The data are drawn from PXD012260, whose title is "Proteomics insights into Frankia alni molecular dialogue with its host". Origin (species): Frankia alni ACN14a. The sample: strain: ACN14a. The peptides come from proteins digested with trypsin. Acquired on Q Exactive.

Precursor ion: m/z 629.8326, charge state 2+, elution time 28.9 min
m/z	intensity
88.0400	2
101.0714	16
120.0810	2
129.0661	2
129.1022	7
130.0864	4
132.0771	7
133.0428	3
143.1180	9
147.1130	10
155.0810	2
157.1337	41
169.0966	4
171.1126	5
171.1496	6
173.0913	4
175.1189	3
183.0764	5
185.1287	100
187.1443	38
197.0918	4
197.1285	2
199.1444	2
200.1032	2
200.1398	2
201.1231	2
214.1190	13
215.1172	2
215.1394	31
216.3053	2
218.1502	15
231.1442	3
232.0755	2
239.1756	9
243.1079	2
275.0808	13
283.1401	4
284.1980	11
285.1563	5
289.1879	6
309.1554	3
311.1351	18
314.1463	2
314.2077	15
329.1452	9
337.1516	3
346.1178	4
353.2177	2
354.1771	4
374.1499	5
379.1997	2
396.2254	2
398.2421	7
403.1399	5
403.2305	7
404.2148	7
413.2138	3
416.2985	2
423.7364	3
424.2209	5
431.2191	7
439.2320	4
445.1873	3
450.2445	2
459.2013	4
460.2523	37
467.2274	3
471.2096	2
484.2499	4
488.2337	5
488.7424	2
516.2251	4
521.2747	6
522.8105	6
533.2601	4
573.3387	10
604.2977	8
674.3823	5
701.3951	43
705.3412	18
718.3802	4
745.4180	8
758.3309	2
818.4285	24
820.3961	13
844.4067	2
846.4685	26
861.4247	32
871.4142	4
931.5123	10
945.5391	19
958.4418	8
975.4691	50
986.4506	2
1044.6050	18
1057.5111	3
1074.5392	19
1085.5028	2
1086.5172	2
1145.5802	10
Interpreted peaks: 185.13 -> b2, 975.47 -> y10, 701.40 -> y8, 157.13 -> a2, 460.25 -> y5, 861.42 -> y9, 1074.54 -> y11, 101.07 -> internal AG-CO, 218.15 -> y2, 214.12 -> internal VN, 275.08 -> internal NC(cam), 284.20 -> b3, 573.34 -> y6, 1145.58 -> y12, 147.11 -> y1, 143.12 -> internal AV-CO, 958.44 -> y10-NH3, 403.23 -> y4, 129.10 -> y1-H2O, 398.24 -> b4, 431.22 -> y9++, 289.19 -> y3, 285.16 -> internal AVN, 171.11 -> internal AV, 403.14 -> internal NC(cam)AG, 488.23 -> y10++, 374.15 -> internal VNC(cam), 346.12 -> internal NC(cam)A, 130.09 -> y1-NH3, 1057.51 -> y11-NH3, 445.19 -> internal AVNC(cam), 133.04 -> immonium C(cam), 243.11 -> internal GNA, 844.41 -> y9-NH3, 314.15 -> internal GNAA, 129.07 -> internal AG, 200.14 -> y2-H2O, 201.12 -> y2-NH3, 232.08 -> internal C(cam)A
Peptide: IAVNC(cam)AGIGNAAK (99%)
PTMs: carbamidomethylation on C5
Monoisotopic mass: 1257.6500 Da
Precursor error: +0.5 ppm
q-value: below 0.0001
Protein match: Oxidoreductase (FRAAL4779, Q0RGG7)
Residues: 81-93
Observed mass: 1257.651 Da
Stretches of unproven order: A6-G7